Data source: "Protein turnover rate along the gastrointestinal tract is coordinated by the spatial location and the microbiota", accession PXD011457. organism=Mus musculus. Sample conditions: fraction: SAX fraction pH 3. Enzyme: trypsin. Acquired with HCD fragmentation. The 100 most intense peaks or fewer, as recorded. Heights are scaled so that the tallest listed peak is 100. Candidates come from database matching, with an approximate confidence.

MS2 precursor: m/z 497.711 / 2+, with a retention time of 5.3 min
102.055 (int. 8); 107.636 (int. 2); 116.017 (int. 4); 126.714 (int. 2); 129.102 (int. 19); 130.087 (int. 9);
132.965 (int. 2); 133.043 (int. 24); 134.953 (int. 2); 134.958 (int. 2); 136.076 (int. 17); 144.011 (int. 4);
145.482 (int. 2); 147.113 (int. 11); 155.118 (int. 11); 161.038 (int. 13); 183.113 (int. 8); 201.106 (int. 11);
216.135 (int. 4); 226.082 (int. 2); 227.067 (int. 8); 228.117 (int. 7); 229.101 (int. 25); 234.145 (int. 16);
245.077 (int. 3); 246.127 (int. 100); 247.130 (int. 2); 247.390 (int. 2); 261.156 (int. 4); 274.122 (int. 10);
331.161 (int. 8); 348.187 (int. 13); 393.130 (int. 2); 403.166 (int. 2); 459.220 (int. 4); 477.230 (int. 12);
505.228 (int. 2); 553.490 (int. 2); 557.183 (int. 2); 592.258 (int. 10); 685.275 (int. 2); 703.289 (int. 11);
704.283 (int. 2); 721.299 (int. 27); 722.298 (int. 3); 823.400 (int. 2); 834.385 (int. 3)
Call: C[Carbamidomethyl]LEDENSK (very high)
Mods: carbamidomethylation on C1
Formula: C38H63N11O18S
Calculated monoisotopic mass: 993.4073 Da
Intensity explained: 69%
Backbone bonds with an ion: 7 of 7
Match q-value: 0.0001
Protein: Desmoplakin (Dsp, E9Q557)
Location: 1511-1518
Residues the ladder does not order: none
Matched peaks:
102.055 → immonium E
129.102 → y1-H2O+
130.087 → y1-NH3+
133.043 → a1+
147.113 → y1+
216.135 → y2-H2O+
227.067 → int. ED-H2O
234.145 → y2+
245.077 → int. ED
246.127 → a2+
247.130 → a2+ 13C
274.122 → b2+
331.161 → y3-NH3+
348.187 → y3+
403.166 → b3+
459.220 → y4-H2O+
477.230 → y4+
592.258 → y5+
703.289 → y6-H2O+
721.299 → y6+
722.298 → y6+ 13C
834.385 → y7+